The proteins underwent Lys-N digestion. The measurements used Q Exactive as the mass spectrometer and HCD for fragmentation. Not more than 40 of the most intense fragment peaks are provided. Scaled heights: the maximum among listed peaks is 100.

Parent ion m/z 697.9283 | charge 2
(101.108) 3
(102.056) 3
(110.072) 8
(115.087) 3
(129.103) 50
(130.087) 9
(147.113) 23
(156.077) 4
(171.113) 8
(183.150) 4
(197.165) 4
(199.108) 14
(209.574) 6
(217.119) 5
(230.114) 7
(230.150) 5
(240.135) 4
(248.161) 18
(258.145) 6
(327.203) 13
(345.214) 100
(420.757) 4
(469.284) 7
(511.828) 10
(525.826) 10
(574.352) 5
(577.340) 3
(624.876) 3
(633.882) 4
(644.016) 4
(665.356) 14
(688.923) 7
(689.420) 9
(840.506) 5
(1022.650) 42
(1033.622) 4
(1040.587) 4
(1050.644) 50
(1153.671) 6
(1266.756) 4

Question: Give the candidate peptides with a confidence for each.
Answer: KLINRNTPIPTK (99%)

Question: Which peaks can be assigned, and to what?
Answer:
345.21 y3
129.10 y1-H2O
1050.64 b9
1022.65 a9
147.11 y1
248.16 y2
199.11 int TP
327.20 y3-H2O
525.83 b9²⁺
689.42 parent-NH3²⁺
130.09 y1-NH3
171.11 int TP-CO
469.28 b8²⁺
688.92 parent-H2O²⁺
1153.67 y10
840.51 b7
230.15 y2-H2O
574.35 b10²⁺
633.88 y11²⁺
1033.62 b9-NH3
1266.76 y11
420.76 b7²⁺
1040.59 y9
101.11 a1
624.88 b11²⁺
577.34 y10²⁺

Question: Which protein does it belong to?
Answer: Endoplasmic reticulum chaperone BIP (A0A1I8IVM0), residues 647 to 658 (not unique: other genes encoding it, 1).

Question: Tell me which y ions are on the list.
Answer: y1, y2, y3, y9, y10 and y11.

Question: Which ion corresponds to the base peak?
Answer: You are looking at y3 at m/z 345.214, which corresponds to the last 3 residues (PTK), charge 1+.

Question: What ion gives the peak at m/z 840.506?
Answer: m/z 840.506 is identified as b7, representing the first 7 residues (KLINRNT), charge 1+.